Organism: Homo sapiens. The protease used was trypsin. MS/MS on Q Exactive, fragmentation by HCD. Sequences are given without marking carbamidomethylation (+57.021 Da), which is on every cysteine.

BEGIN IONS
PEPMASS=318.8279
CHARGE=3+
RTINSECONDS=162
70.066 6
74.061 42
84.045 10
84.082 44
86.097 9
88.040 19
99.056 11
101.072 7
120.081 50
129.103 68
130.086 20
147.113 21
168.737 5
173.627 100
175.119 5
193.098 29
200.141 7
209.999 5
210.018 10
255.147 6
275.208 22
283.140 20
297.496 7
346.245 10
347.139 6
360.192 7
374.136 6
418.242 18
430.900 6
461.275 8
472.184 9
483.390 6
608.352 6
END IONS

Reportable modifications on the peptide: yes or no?
Yes, it has oxidation on M1.

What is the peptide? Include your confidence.
M[+15.9949]AQFDAKK
Confidence in the match: secure

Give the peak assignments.
y1++ at 74.061 | imm(Q-NH3) at 84.045 | imm(K-NH3) at 84.082 | imm(D) at 88.040 | imm(Q) at 101.072 | imm(F) at 120.081 | y1-H2O+ at 129.103 | y1-NH3+ at 130.086 | y1+ at 147.113 | y3++ at 173.627 | internal AK at 200.141 | y2+ at 275.208 | b3-CH4SO+ at 283.140 | p-CH4SO+++ at 297.496 | y3+ at 346.245 | b3+ at 347.139 | y6-NH3++ at 360.192 | y4+ at 461.275 | y5+ at 608.352

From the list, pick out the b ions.
b3.

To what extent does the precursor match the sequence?
By calculation the m/z is 318.8286, which means an error of -2.3 ppm.

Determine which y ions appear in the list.
y1, y2, y3, y4 and y5.